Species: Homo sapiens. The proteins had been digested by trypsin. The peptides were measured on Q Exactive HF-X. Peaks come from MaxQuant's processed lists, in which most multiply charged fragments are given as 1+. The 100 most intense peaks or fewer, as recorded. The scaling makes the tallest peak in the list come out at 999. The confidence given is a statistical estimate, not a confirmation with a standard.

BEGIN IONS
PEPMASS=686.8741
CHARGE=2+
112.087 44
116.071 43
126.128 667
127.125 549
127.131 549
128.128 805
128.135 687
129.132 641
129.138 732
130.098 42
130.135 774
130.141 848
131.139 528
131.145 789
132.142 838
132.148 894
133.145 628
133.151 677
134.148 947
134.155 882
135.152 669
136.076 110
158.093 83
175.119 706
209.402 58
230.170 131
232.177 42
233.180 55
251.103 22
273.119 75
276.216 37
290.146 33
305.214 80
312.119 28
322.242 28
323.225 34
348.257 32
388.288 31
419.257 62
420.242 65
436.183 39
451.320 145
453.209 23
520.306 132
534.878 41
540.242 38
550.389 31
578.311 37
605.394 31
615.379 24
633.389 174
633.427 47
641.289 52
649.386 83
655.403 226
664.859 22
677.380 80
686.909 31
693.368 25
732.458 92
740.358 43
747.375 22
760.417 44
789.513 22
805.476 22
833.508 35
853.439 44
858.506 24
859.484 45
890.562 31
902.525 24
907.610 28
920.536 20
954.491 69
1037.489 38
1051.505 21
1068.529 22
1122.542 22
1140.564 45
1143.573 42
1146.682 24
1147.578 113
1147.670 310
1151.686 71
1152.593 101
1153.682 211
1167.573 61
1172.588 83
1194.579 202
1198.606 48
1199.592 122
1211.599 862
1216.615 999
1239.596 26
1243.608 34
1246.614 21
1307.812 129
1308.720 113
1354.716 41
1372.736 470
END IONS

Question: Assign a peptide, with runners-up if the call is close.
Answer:
- (+304.21)-NTIVTSYN(+0.98)R [99%]

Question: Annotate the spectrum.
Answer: 134.148 reporter, 132.148 reporter, 134.155 reporter, 130.141 reporter, 132.142 reporter, 128.128 reporter, 131.145 reporter, 130.135 reporter, 129.138 reporter, 175.119 y1, 128.135 reporter, 133.151 reporter, 135.152 reporter, 126.128 reporter, 129.132 reporter, 133.145 reporter, 127.125 reporter, 127.131 reporter, 131.139 reporter, 1372.736 precursor, 633.389 b3, 520.306 b2, 136.076 imm. Y, 732.458 b4, 158.093 y1-NH3, 305.214 tag ion, 273.119 y2-NH3, 954.491 y8, 419.257 b1, 641.289 y5, 112.087 imm. R-NH3, 853.439 y7, 740.358 y6, 436.183 y3-NH3, 540.242 y4, 833.508 b5, 290.146 y2, 605.394 a3, 902.525 b6-H2O, 615.379 b3-H2O, 453.209 y3, 920.536 b6

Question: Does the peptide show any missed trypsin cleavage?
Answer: It has none.

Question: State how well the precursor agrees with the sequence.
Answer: Expected m/z 686.8732; deviation +1.3 ppm.